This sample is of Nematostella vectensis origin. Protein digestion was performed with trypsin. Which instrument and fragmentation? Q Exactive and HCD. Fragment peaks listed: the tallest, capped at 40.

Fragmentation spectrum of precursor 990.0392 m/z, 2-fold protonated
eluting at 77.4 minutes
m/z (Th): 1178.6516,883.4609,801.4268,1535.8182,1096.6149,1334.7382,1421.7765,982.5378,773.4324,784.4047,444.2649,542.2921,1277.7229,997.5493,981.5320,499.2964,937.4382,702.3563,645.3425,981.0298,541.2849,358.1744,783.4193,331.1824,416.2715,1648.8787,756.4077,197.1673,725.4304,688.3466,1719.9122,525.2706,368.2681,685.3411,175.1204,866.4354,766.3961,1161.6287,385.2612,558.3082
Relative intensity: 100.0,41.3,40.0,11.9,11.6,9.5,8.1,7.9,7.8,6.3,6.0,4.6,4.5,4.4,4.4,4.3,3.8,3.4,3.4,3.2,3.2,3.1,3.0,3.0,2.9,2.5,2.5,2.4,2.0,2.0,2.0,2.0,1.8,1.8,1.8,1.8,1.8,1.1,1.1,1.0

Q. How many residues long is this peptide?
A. It has 19 residues.

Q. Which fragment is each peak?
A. 175.1204: y1+ +R, 385.2612: y3+ +PI, 499.2964: y4+ +N, 883.4609: y8+, 982.5378: y9+ +V, 1178.6516: y11+ +PV, 1277.7229: y12+ +V, 1334.7382: y13+ +G, 1421.7765: y14+ +S, 1535.8182: y15+ +N, 1648.8787: y16+ +I, 1719.9122: y17+ +A, 331.1824: b3+ +KMA, 444.2649: b4+ +I, 558.3082: b5+ +N, 645.3425: b6+ +S, 702.3563: b7+ +G, 801.4268: b8+ +V, 997.5493: b10+ +PV, 1096.6149: b11+ +V, 866.4354: y8-NH3+, 1161.6287: y11-NH3+, 541.2849: b5-NH3+, 685.3411: b7-NH3+, 783.4193: b8-H2O+, 784.4047: b8-NH3+, 416.2715: a4+, 773.4324: a8+, 981.0298: precursor-H2O++, 981.5320: precursor-NH3++, 358.1744: int(NSGV)

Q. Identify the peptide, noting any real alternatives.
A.
* KMAINSGVPVVPGTENPIR	very high

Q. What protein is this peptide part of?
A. Pyruvate carboxylase (NEMVEDRAFT_v1g178585, A7RIZ1), residues 170 to 188 (not unique: other genes encoding it, 1).

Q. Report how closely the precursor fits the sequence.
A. The m/z should be 990.0408 in theory, so the error is -1.6 ppm.

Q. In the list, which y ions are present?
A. y1, y3, y4, y8, y9, y11, y12, y13, y14, y15, y16 and y17.

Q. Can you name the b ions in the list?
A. b3, b4, b5, b6, b7, b8, b10 and b11.